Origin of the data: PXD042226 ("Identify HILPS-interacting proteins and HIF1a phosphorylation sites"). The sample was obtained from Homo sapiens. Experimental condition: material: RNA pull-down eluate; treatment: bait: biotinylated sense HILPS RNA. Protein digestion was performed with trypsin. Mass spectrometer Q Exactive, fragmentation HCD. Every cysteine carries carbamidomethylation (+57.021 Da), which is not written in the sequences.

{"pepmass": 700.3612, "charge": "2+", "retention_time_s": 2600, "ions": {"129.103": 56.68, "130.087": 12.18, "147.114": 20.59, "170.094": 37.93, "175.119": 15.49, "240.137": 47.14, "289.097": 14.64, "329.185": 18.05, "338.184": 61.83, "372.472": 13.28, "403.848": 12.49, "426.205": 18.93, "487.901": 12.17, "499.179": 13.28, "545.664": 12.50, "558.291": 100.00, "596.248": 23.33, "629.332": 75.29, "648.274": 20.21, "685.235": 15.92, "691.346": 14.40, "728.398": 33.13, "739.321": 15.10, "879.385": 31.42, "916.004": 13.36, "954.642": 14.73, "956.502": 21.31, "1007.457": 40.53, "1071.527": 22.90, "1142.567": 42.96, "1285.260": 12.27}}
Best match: EKADEVVAPGQEK
Estimated confidence: firm, 99%
Alternatives: none in contention
Mods: none; Molecular formula: C59H98N16O23; Theoretical neutral mass: 1398.6991 Da; Precursor mass error: +6.3 ppm; Protein match: Probable ATP-dependent RNA helicase DHX37 (DHX37, Q8IY37); Observed mass: 1398.708 Da
Assigned peaks: 147.11: y1+ | 558.29: y5+ | 629.33: y6+ | 728.40: y7+ | 956.50: y9+ | 1071.53: y10+ | 1142.57: y11+ | 329.19: b3+ | 129.10: y1-H2O+ | 130.09: y1-NH3+ | 240.14: b2-H2O+ | 426.21: b4-H2O+ | 691.35: parent-H2O++